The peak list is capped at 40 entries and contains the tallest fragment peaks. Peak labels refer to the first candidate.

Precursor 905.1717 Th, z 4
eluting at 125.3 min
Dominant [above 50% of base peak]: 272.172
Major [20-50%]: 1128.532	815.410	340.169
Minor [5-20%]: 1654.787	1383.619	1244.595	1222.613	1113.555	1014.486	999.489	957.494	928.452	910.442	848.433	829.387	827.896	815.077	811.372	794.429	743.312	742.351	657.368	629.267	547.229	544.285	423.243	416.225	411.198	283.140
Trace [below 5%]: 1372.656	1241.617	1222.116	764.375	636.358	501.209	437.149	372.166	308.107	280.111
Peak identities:
* 1014.486 = y8
* 1113.555 = y9
* 1244.595 = y10
* 1372.656 = y11
* 1654.787 = y14
* 827.896 = y14^2+
* 372.166 = b3
* 501.209 = b4
* 629.267 = b5
* 742.351 = b6
* 829.387 = b7
* 928.452 = b8
* 999.489 = b9
* 1128.532 = b10
* 1241.617 = b11
* 764.375 = b14^2+
* 811.372 = b7-H2O
* 910.442 = b8-H2O
* 283.140 = internal PAN
* 411.198 = internal PANQ
* 437.149 = internal C[Carbamidomethyl]FE
Interpretation: AYHEQLSVAEITNAC[Carbamidomethyl]FEPANQMVKC[Carbamidomethyl]DPR[Deamidated]H[Oxidation]GK, probability 0.20; AYHEQLSVAEITNAC[Carbamidomethyl]FEPAN[Deamidated]QM[Oxidation]VKC[Carbamidomethyl]DPRHGK, probability 0.05; AYHEQLSVAEITNAC[Carbamidomethyl]FEPANQMVKC[Carbamidomethyl]DP[Oxidation]R[Deamidated]HGK, probability 0.05

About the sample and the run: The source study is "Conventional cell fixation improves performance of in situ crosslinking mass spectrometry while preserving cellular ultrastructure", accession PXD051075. Organisms in this study: Escherichia coli and Homo sapiens. Live, formaldehyde-fixed or fixed+permeabilized A549 cells labeled with 1 mM NHS ester for 30 min, Tris-quenched, formaldehyde reversed by boiling, SP3 cleanup, trypsin digest, C18 ZipTip; nanoLC C18 50 cm, Orbitrap Eclipse DDA stepped HCD. Sample details: strain: A549; material: cells; treatment: 4% formaldehyde fixation + 0.1% Triton X-100 permeabilization; dose: 1 mM labeling reagent; time: 30 min labeling; medium: Ham's F-12K with 10% FBS. Enzyme used for proteolysis: trypsin. The measurements used Orbitrap Eclipse as the mass spectrometer and HCD for fragmentation.